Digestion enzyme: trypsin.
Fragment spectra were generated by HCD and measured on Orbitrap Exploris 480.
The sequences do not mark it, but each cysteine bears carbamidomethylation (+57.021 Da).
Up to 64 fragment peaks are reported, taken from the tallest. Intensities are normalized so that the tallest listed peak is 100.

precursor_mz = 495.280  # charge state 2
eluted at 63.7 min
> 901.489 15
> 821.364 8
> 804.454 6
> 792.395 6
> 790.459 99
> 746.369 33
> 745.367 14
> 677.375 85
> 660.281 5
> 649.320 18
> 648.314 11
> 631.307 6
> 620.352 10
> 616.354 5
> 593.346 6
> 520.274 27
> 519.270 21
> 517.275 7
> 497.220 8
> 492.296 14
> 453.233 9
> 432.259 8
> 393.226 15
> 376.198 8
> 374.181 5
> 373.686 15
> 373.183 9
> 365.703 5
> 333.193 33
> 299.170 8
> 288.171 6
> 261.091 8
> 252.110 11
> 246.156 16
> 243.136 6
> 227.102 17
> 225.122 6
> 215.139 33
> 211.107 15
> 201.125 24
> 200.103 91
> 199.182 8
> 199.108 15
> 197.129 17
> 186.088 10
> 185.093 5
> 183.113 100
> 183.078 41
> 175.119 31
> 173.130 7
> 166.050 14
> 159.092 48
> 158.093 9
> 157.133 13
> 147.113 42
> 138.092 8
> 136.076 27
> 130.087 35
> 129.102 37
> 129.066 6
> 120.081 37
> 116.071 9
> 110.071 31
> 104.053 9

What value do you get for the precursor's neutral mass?
Taking the proton mass 1.00728 off the m/z and then multiplying by 2 gives 988.545 Da.

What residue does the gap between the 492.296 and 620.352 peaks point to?
Spacing 128.056 -> glutamine (Q), residue mass 128.059.

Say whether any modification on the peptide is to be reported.
Negative.

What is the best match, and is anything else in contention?
1) AQLGQVFAR - 99%

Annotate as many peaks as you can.
175.119: y1
246.156: y2
393.226: y3
492.296: y4
620.352: y5
677.375: y6
790.459: y7
200.103: b2
158.093: y1-NH3
376.198: y3-NH3
901.489: y8-NH3
183.078: b2-NH3
299.170: internal QLG
120.081: immonium F

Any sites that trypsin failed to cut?
There are none.